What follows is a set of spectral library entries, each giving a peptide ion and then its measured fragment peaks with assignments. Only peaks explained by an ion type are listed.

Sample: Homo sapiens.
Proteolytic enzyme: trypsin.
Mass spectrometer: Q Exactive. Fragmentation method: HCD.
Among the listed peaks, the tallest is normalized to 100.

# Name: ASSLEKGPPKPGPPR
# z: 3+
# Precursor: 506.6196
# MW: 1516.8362
m/z  I(rel) %  annotation
112.087  3  immonium R-NH3
131.082  16  a2+
159.077  14  b2+
175.119  12  y1+
228.098  12  b3-H2O+
262.153  55  y5++
272.172  19  y2+
323.208  16  internal PPK
369.225  8  y3+
380.230  7  internal KGPP
423.254  8  y8++
426.246  16  y4+
451.765  12  y9++
453.929  7  y13+++
482.941  7  y14+++
500.618  3  precursor-H2O+++
515.812  13  y10++
523.299  100  y5+
571.330  5  y11-H2O++
580.333  14  y11++
636.875  10  y12++
651.393  4  y6+
673.352  7  b7+
680.392  27  y13++
723.909  8  y14++
748.444  7  y7+
845.500  6  y8+
902.521  9  y9+
995.555  5  b10+
END
Estimated confidence: high, 99%